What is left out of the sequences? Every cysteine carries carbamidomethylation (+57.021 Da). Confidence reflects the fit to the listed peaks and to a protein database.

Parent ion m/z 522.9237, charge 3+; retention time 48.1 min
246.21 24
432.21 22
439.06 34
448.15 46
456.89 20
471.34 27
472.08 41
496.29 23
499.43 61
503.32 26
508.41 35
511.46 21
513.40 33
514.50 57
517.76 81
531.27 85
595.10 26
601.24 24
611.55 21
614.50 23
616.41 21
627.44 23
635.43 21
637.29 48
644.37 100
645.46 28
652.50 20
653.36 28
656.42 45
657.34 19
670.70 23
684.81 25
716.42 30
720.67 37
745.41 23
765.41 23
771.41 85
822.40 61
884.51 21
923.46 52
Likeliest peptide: CRDVLTGQEFDVK, confident
Mods: only the fixed ones; Chemical formula: C66H107N19O23S; Explained intensity: 37%; Cleavages seen: 8 of 12; Protein match: Glycerol-3-phosphate dehydrogenase (GPD2, A0A6J0UFA7); Protein positions: 270-282; Organism: Pogona vitticeps; Precursor neutral mass: 1565.749 Da; Order not shown by the fragments: C1-D3, F10-D11, V12-K13
Assignments: 246.21 is y2 | 432.21 is b3 | 456.89 is b8-H2O^2 | 508.41 is y4 | 531.27 is b4 | 637.29 is y5 | 644.37 is b5 | 645.46 is b5+i | 652.50 is b11-H2O^2 | 745.41 is b6 | 765.41 is y6 | 822.40 is y7 | 923.46 is y8

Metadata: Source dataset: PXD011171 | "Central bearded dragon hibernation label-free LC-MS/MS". The sample was taken from Pogona vitticeps. Proteins were digested with trypsin. The instrument was Orbitrap Fusion Lumos. Fragments were measured at unit resolution, so match them within 0.5 m/z.